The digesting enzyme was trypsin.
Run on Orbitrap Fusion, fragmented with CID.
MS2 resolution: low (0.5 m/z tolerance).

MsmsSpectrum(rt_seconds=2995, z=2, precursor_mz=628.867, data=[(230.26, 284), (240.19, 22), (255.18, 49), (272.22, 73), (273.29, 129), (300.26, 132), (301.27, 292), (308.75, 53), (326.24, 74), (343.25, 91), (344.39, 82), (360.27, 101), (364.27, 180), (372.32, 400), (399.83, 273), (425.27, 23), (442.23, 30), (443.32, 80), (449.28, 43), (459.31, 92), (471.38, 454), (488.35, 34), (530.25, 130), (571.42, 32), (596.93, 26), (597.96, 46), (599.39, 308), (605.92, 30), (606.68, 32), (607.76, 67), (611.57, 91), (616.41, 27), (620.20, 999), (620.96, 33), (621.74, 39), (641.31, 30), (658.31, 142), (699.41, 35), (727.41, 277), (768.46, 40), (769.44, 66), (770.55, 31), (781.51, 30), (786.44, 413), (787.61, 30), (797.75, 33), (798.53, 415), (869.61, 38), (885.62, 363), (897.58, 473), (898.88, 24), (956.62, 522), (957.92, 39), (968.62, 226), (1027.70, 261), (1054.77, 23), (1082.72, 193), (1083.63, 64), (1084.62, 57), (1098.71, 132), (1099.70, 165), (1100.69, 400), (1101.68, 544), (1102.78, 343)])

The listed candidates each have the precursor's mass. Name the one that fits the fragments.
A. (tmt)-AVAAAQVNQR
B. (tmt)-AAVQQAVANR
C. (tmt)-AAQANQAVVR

Choose B, (tmt)-AAVQQAVANR. b and y ions with a match: 6 for A, 17 for B and 8 for C.

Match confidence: high
Assignments:
- 272.22: y2-17
- 273.29: a1
- 301.27: b1
- 343.25: y3-17
- 360.27: y3
- 372.32: b2
- 442.23: y4-17
- 443.32: a3
- 459.31: y4
- 471.38: b3
- 530.25: y5
- 571.42: a4
- 599.39: b4
- 620.20: precursor-18(2+)
- 641.31: y6-17
- 658.31: y6
- 727.41: b5
- 768.46: y7-18
- 769.44: y7-17
- 781.51: b6-17
- 786.44: y7
- 787.61: y7 iso1
- 798.53: b6
- 869.61: a7
- 885.62: y8
- 897.58: b7
- 956.62: y9
- 968.62: b8
- 1054.77: a9
- 1082.72: b9
- 1083.63: b9 iso1